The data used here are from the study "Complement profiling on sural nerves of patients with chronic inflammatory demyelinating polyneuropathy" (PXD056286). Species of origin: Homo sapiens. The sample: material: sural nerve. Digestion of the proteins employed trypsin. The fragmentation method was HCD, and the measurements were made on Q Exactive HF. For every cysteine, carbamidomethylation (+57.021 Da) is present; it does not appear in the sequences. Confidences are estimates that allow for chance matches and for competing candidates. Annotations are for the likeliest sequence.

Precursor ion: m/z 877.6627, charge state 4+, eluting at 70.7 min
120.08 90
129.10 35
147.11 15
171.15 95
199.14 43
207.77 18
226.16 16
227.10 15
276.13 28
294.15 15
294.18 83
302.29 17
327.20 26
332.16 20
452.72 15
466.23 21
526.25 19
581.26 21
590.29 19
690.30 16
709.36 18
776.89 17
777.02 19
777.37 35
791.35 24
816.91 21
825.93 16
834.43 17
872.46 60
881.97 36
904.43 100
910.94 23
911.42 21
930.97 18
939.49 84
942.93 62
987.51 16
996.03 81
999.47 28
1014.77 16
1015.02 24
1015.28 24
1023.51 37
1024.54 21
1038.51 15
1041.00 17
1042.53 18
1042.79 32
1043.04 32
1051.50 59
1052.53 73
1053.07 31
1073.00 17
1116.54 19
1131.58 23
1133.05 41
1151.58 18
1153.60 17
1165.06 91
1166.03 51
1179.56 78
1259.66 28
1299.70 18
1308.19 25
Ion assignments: 147.11: y1 +K | 294.15: y2 +M(ox) | 942.93: y17^2+ | 999.47: y18^2+ +I | 1073.00: y19^2+ +F | 1116.54: y20^2+ +S | 1165.06: y21^2+ +P | 777.02: y21^3+ | 690.30: b5 | 791.35: b6 +T | 904.43: b7 +L | 452.72: b7^2+ | 1051.50: b8 +F | 526.25: b8^2+ | 1179.56: b9 +Q | 590.29: b9^2+ | 129.10: y1-H2O | 1038.51: y9-CH4SO | 1041.00: y19-CH4SO^2+ | 1133.05: y21-CH4SO^2+ | 1023.51: a8 | 332.16: internal PSF | 120.08: F immonium
Sequences that fit:
- FRCPETLFQPSFIGMESAGIHETTYNSIM(ox)K | 85%
- FRCPETLFQPSFIGM(ox)ESAGIHETTYNSIMK | 5%
Too few site-determining ions to place the modification firmly.
Elemental formula: C155H235N39O48S3
Error: -2.6 ppm
Matched intensity: 40%
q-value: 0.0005
Measured neutral mass: 3506.622 Da